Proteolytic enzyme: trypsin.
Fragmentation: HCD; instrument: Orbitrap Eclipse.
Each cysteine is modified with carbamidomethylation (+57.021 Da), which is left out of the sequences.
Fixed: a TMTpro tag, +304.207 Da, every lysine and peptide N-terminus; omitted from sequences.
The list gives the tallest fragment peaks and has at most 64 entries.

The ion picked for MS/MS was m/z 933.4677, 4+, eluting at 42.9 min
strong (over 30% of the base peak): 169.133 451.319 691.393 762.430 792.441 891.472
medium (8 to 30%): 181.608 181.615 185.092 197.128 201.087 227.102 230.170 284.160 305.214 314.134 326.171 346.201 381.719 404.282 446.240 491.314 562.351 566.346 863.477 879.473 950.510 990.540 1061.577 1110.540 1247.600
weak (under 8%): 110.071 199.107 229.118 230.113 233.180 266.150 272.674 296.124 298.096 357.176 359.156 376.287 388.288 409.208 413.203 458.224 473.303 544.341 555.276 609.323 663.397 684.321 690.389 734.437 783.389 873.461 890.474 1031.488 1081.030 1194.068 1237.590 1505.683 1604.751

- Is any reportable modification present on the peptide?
  The answer is no.

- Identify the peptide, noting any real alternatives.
  VSAEAEVAPVSPEVTQEVVEEHCASPEDK
Conf.: almost certain, 99%

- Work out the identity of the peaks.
  451.319: y1
566.346: y2
792.441: y4
879.473: y5
950.510: y6
1110.540: y7
1247.600: y8
1505.683: y10
1604.751: y11
1031.488: y15++
1081.030: y16++
1194.068: y18++
1237.590: y19++
404.282: b1
491.314: b2
562.351: b3
691.393: b4
762.430: b5
891.472: b6
990.540: b7
1061.577: b8
473.303: b2-H2O
544.341: b3-H2O
873.461: b6-H2O
376.287: a1
663.397: a4
734.437: a5
863.477: a6
169.133: PV-CO internal
185.092: SP internal
197.128: PV internal
199.107: PE-CO internal
201.087: AE internal
227.102: PE internal
229.118: EV internal
230.113: TQ internal
266.150: PVS-H2O internal
284.160: PVS internal
296.124: SPE-H2O internal
298.096: HC internal
314.134: SPE internal
326.171: PEV internal
357.176: QEV internal
359.156: TQE internal
413.203: VSPE internal
458.224: EVTQ internal
555.276: PEVTQ internal
609.323: PVSPEV internal
684.321: PEVTQE internal
110.071: imm(H)
305.214: intact tag